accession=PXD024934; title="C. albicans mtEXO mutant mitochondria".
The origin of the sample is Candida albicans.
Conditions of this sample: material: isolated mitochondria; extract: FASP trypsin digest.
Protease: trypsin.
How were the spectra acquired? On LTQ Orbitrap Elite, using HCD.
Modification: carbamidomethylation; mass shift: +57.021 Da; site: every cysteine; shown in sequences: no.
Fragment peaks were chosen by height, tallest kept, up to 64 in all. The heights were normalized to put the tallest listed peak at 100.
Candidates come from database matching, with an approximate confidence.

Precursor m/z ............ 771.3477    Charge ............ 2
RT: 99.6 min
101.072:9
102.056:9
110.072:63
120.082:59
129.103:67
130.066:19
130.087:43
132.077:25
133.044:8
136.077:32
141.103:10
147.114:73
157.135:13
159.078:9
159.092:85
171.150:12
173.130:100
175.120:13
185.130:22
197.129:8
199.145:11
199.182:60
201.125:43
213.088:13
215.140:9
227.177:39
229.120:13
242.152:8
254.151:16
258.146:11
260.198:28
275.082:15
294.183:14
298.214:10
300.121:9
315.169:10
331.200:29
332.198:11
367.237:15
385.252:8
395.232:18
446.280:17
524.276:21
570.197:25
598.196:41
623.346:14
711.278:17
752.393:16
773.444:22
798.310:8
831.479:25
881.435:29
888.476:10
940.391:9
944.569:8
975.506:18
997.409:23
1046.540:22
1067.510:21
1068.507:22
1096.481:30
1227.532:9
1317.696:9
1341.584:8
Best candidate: SLNCWEEVETFK [very likely]
Modifications: only the fixed ones; Calculated mass: 1540.6868 Da; Backbone bonds with an ion: 10 of 11; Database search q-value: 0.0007; Protein match: MICOS complex subunit MIC19 (CAALFM_C100450CA, A0A1D8PC73); Organism: Candida albicans
Peak labels: y1 147.114; y2 294.183; y3 395.232; y4 524.276; y5 623.346; y6 752.393; y7 881.435; y8 1067.510; y9 1227.532; y10 1341.584; b2 201.125; b3 315.169; y1-H2O 129.103; y1-NH3 130.087; a2 173.130; immonium E 102.056; immonium F 120.082; immonium C(cam) 133.044; immonium W 159.092; y8 M+1 1068.507